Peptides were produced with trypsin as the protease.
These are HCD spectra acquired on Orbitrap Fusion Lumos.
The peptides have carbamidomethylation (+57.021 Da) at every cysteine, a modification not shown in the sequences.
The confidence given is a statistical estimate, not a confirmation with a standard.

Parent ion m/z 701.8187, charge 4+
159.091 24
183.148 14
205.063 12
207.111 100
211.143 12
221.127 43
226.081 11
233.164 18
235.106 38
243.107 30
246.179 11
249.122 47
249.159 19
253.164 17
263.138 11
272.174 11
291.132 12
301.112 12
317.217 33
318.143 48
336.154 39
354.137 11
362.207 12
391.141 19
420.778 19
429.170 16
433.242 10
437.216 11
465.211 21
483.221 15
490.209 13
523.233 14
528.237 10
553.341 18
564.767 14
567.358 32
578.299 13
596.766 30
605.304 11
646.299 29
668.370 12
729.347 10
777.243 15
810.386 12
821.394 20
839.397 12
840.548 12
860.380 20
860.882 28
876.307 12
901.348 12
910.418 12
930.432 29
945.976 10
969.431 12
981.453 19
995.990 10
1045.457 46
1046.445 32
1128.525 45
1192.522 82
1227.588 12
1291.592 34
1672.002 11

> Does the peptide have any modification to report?
Yes, it bears oxidation on M8 and oxidation on M18.

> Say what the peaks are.
246.18 (y2 +VK); 317.22 (y3 +A); 553.34 (y5 +HV); 668.37 (y6 +D); 930.43 (y8 +DM[+15.9949]); 1045.46 (y9 +D); 523.23 (y9^2+); 1192.52 (y10 +F); 596.77 (y10^2+); 1291.59 (y11 +V); 646.30 (y11^2+); 860.38 (y15^2+); 235.11 (b2 +AY); 336.15 (b3 +T); 483.22 (b4 +F); 839.40 (b7 +IWG); 981.45 (y9-CH4SO); 1128.53 (y10-CH4SO); 564.77 (y10-CH4SO^2+); 1227.59 (y11-CH4SO); 318.14 (b3-H2O); 465.21 (b4-H2O); 578.30 (b5-H2O); 821.39 (b7-H2O); 207.11 (a2); 205.06 (GM[+15.9949] internal); 221.13 (TF-CO internal); 243.11 (NQ internal); 249.12 (TF internal); 301.11 (GEN internal); 362.21 (TFI internal); 391.14 (WGM[+15.9949] internal); 429.17 (GENQ internal); 490.21 (WGM[+15.9949]V internal); 159.09 (W immonium); 860.88 (y15^2+ isotope)

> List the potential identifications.
AYTFIWGM[+15.9949]VGENQVFDDM[+15.9949]DHVAVK
Match confidence: high

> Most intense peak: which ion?
The peak at m/z 207.111 belongs to a2, i.e. the first 2 residues (AY), charge 1+, minus CO.